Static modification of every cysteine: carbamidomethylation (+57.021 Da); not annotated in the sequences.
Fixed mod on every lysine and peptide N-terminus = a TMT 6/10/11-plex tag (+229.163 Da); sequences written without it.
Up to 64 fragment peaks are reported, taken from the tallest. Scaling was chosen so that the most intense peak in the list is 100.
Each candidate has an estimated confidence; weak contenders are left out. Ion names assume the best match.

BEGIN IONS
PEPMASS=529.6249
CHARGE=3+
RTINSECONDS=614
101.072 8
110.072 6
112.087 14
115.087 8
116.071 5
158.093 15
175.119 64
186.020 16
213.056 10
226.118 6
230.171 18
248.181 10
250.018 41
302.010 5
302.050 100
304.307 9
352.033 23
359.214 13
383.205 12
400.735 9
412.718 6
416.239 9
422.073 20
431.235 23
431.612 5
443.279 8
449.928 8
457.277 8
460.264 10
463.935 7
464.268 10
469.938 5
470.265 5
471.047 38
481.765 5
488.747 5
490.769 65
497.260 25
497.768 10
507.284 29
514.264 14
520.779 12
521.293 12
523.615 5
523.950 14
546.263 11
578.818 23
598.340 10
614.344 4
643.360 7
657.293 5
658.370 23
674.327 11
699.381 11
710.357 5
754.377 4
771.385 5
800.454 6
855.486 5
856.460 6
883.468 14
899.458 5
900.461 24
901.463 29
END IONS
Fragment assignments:
  175.119 y1
  578.818 b9²⁺
  431.235 y4
  230.171 whole tag
  158.093 y1-NH3
  112.087 imm. R-NH3
  523.950 p-NH3³⁺
  546.263 y5
  674.327 y6
  598.340 b4-NH3
  400.735 b6²⁺
  101.072 imm. Q
  457.277 b7²⁺
  800.454 b6
  523.615 p-H2O³⁺
  657.293 y6-NH3
  614.344 b10²⁺
Best match: RGTAQGLQDAQGR
P(correct): 0.99
PTMs: only the fixed ones | Molecular formula: C61[13C]4H112N23[15N]O22 | Calculated monoisotopic mass: 1585.8488 Da | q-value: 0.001 | Residues whose order the peaks leave open: R1-G6, Q11-G12

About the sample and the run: Source organism: Rattus norvegicus. Experimental condition: material: adenohypophysis; multiplexed conditions: negative control and GnRH (gonadorelin) treated. The protein sample was treated with trypsin for digestion. Spectra were acquired by HCD fragmentation; the instrument was Q Exactive HF.